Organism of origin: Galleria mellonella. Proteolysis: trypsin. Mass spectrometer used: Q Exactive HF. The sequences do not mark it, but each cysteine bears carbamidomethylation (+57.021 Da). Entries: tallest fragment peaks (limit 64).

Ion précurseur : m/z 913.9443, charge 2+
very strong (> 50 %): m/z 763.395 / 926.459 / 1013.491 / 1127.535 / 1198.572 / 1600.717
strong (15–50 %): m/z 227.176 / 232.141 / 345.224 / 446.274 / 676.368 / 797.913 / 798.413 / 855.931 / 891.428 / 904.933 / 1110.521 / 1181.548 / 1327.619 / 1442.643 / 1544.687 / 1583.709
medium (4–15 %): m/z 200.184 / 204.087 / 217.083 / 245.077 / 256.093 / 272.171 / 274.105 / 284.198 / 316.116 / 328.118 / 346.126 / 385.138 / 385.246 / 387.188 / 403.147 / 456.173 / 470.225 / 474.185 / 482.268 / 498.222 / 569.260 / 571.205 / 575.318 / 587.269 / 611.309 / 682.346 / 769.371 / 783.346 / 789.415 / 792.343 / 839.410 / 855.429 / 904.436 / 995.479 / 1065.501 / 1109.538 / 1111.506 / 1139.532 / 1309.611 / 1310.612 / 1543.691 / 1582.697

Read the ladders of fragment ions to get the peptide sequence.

Neutral mass 1825.874 Da (precursor m/z 913.9443, 2+).

y series | from C-terminus | start H2O + H+ (19.018):
y2 232.141: +213.123 = a gap consistent with G + R, or N + V
y3 345.224: +113.083 = L/I
y4 446.274: +101.050 = T
y5 575.318: +129.044 = E
y6 676.368: +101.050 = T
y7 763.395: +87.027 = S
y8 926.459: +163.064 = Y
y9 1013.491: +87.032 = S
y10 1127.535: +114.044 = N
y11 1198.572: +71.037 = A
y12 1327.619: +129.047 = E
y13 1442.643: +115.024 = D
y14 1543.691: +101.048 = T
y15 1600.717: +57.026 = G
Spacing between the final y ion and MH+: 226.16 = maybe L/I + L/I

b ladder from the N-terminus, baseline proton = 1.007:
b2 227.176: +226.169 = maybe L/I + L/I
b3 284.198: +57.022 = G
b4 385.246: +101.048 = T

Combined: [226.169]GTDEANSYSTETL[213.123]. These steps give only the mass of each gap. Any L could be I.

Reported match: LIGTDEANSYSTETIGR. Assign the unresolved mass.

226.169: LI, 226.168 by calculation
213.123: GR, 213.123 by calculation
Total: 1825.869 Da calculated, 1825.874 Da from the precursor.

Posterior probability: 99%
Peak labels:
  217.08 internal TD
  227.18 b(2)
  232.14 y(2)
  245.08 internal DE
  256.09 internal GTD-H2O
  274.11 internal GTD
  284.20 b(3)
  316.12 internal DEA
  345.22 y(3)
  346.13 internal TDE
  385.25 b(4)
  387.19 internal IGTD
  403.15 internal GTDE
  446.27 y(4)
  575.32 y(5)
  611.31 b(6)-H2O
  676.37 y(6)
  682.35 b(7)-H2O
  763.40 y(7)
  792.34 y(15)-NH3^2+
  904.93 precursor-H2O^2+
  926.46 y(8)
  995.48 y(9)-H2O
  1013.49 y(9)
  1127.54 y(10)
  1181.55 y(11)-NH3
  1198.57 y(11)
  1309.61 y(12)-H2O
  1327.62 y(12)
  1442.64 y(13)
  1543.69 y(14)
  1544.69 y(14) isotope
  1582.70 y(15)-H2O
  1583.71 y(15)-H2O isotope
  1600.72 y(15)